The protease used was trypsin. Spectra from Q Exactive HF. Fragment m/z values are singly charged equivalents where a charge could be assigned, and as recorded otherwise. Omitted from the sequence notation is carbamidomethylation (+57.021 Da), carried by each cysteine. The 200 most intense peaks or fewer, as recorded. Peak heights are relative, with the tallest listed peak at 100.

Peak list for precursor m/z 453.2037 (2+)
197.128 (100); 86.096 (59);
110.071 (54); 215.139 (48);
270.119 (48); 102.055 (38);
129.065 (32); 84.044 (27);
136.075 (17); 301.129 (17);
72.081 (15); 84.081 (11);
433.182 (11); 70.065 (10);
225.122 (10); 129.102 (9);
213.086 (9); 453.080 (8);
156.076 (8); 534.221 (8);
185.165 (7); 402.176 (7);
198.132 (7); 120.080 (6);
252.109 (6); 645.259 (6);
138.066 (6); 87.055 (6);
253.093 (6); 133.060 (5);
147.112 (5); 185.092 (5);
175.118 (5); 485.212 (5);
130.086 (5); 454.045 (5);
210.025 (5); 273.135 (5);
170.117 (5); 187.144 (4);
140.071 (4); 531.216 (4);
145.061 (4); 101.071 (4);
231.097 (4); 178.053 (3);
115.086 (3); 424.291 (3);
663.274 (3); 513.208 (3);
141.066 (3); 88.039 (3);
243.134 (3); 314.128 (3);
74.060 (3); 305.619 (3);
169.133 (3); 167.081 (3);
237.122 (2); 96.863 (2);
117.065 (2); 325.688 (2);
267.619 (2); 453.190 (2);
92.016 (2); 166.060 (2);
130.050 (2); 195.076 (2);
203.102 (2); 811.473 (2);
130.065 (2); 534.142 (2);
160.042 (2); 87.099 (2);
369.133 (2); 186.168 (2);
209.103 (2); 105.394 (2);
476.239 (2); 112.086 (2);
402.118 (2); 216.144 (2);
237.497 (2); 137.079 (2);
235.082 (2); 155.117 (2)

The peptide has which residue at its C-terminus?
Asparagine, i.e. N.

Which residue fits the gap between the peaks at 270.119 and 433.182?
Subtraction gives 163.063, which matches the residue mass of tyrosine (Y) (163.063).

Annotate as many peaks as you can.
y(1) +N = 133.06; y(2) +H = 270.12; y(3) +Y = 433.18; y(4)^2+ +T = 267.62; y(5) +E = 663.27; b(2) +EI = 243.13; y(2)-18 = 252.11; y(2)-17 = 253.09; y(5)-18 = 645.26; b(2)-18 = 225.12; a(1) = 102.06; a(2) = 215.14; int ET-28 = 203.10; int ET-18 = 213.09; int ET = 231.10; int YH-28 = 273.14; int YH = 301.13; int TYH = 402.18; int ETYH = 531.22; imm. T = 74.06; imm. E-18 = 84.04; imm. L/I = 86.10; imm. N = 87.06; imm. H = 110.07; imm. Y = 136.08; imm. L/I isotope = 87.10; imm. Y isotope = 137.08; a(2) isotope = 216.14

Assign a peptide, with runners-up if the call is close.
EIETYHN (98%)

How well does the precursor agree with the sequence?
We calculate m/z 453.2036, so the error is +0.2 ppm.

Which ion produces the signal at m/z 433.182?
The identity of the m/z 433.182 peak is y(3): the last 3 residues (YHN), charge 1+.